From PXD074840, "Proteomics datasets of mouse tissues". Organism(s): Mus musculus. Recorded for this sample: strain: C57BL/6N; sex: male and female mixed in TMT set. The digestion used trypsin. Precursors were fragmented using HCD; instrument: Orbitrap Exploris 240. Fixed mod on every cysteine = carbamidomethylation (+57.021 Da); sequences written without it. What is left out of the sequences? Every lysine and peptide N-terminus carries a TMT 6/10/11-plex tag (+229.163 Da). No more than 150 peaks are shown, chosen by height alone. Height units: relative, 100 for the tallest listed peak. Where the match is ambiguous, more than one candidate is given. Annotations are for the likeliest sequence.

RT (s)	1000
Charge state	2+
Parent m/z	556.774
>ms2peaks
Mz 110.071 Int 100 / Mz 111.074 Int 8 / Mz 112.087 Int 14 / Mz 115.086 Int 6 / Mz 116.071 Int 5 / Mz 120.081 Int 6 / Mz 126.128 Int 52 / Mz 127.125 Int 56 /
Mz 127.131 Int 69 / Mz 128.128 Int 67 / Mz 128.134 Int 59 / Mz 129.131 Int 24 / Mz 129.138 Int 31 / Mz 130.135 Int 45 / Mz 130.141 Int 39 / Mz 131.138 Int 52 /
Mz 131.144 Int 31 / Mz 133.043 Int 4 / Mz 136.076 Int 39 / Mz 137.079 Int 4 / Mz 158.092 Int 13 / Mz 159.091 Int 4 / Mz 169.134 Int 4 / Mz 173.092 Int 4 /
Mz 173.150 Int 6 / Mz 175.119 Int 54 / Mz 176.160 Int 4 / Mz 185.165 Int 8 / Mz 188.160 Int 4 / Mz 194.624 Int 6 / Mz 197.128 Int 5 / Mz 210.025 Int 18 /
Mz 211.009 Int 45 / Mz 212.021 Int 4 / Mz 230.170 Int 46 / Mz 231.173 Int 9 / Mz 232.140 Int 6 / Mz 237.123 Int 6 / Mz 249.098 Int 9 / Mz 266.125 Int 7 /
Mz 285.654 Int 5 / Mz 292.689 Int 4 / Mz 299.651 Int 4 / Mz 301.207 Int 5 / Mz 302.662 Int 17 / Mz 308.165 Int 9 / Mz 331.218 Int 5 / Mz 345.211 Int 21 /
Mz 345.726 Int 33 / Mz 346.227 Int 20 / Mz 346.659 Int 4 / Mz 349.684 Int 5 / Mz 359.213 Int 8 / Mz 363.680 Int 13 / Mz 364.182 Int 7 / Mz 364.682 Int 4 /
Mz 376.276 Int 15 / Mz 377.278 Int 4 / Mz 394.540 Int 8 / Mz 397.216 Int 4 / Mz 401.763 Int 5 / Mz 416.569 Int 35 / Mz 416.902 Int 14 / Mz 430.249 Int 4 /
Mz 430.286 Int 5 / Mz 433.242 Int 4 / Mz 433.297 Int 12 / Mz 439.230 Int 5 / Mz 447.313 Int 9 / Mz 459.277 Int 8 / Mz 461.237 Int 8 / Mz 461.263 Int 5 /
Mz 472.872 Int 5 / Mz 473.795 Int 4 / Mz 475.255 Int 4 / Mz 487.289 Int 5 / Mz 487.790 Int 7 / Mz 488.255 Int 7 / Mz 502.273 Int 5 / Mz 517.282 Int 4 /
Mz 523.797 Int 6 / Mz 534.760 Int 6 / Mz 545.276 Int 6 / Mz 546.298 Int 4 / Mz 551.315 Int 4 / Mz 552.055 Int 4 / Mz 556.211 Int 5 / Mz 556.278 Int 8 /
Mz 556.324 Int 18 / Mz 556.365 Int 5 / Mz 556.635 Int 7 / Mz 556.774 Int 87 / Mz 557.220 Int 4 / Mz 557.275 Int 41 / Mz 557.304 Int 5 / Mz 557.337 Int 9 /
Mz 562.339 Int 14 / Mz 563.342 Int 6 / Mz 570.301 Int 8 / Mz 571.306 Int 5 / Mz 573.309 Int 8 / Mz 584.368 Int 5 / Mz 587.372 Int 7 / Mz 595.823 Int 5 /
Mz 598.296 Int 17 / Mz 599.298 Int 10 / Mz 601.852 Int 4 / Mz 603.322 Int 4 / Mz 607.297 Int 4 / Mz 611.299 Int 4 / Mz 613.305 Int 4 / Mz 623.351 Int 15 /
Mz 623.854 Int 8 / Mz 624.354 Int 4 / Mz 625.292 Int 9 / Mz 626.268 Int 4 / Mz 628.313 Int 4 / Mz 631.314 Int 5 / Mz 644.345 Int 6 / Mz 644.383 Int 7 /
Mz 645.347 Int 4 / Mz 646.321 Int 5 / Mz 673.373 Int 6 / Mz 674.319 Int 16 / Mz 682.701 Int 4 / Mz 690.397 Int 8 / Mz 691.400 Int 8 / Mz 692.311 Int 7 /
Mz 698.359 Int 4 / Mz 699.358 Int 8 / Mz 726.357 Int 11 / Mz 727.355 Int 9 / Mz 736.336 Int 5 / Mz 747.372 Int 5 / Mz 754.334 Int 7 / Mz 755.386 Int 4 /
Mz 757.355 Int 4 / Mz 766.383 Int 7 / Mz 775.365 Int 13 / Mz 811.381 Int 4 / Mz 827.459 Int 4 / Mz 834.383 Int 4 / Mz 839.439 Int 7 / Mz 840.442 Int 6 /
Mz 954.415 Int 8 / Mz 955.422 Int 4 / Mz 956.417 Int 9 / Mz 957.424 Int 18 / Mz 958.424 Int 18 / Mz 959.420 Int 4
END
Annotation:
immonium R-NH3	112.087
tag reporter	126.128
tag reporter	127.125
tag reporter	127.131
tag reporter	128.128
tag reporter	128.134
tag reporter	129.131
tag reporter	129.138
tag reporter	130.135
tag reporter	130.141
tag reporter	131.138
tag reporter	131.144
immonium Y	136.076
immonium Y isotope	137.079
y1-NH3	158.092
y1	175.119
intact tag	230.170
intact tag isotope	231.173
a1	331.218
b1	359.213
y3	439.230
b2	488.255
a3	517.282
b3	545.276
precursor^2	556.774
precursor^2 isotope	557.275
y5	625.292
a4	646.321
b4	674.319
a5	747.372
y6	754.334
b5-H2O	757.355
b5	775.365
Leading candidate: EEGETYR [0.98]
Modifications: only the fixed ones
Formula: C44[13C]4H74N11[15N]O18
Calculated monoisotopic mass: 1111.5349 Da
Share of listed intensity explained: 48%
Bonds covered: 6 of 6
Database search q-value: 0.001
Protein: von Willebrand factor A domain-containing protein 8 (Vwa8, Q8CC88)
Measured neutral mass: 1111.533 Da
Stretches of unproven order: none
Probable co-eluting peptide: ACHQLHQEGK (3+), giving y1 376.276, y2 433.297, b2 461.237, y3 562.339, b3 598.296, y4 690.397, b4 726.357, y5 827.459, b5 839.439